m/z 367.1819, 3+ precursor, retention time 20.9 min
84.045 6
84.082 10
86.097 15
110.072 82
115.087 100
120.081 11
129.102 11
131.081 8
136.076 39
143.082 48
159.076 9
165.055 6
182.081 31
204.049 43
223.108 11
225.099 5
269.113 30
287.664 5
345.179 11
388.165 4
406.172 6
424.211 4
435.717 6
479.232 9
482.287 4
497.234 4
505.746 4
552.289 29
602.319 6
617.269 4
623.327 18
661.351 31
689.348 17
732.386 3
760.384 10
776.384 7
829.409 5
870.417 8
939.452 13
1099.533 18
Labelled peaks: 182.081 y(1) +Y | 269.113 y(2) +S | 406.172 y(3) +H | 617.269 y(5) +PN | 870.417 y(7) +PR | 435.717 y(7)²⁺ | 479.232 y(8)²⁺ +S | 143.082 b(2) +AA | 388.165 y(3)-H2O | 939.452 y(8)-H2O | 505.746 y(9)-H2O²⁺ | 115.087 a(2) | 1099.533 prec | 131.081 int AS-CO | 159.076 int AS | 225.099 int HS | 602.319 int PRPNH | 689.348 int PRPNHS | 110.072 Imm-H | 136.076 Imm-Y
Likeliest peptide: AASPRPNHSY (confident, 99%)
Formula: C47H70N16O15; Calculated mass: 1098.5207 Da; Precursor mass error: +2.9 ppm; Intensity explained: 65%; Bonds covered: 6 of 9; From protein: Protein FAM117A (FAM117A, Q9C073); Position in protein: 325-334; Organism: Homo sapiens; Order not fixed by the main ion series: P4-R5, P6-N7

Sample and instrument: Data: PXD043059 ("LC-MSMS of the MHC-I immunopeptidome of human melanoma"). organism=Homo sapiens. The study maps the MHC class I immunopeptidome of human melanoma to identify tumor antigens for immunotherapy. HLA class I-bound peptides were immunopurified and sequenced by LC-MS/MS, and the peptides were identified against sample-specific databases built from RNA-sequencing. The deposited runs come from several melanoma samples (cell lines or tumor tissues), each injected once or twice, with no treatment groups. No enzymatic digestion preceded the measurement of these peptides. MS instrument: orbitrap.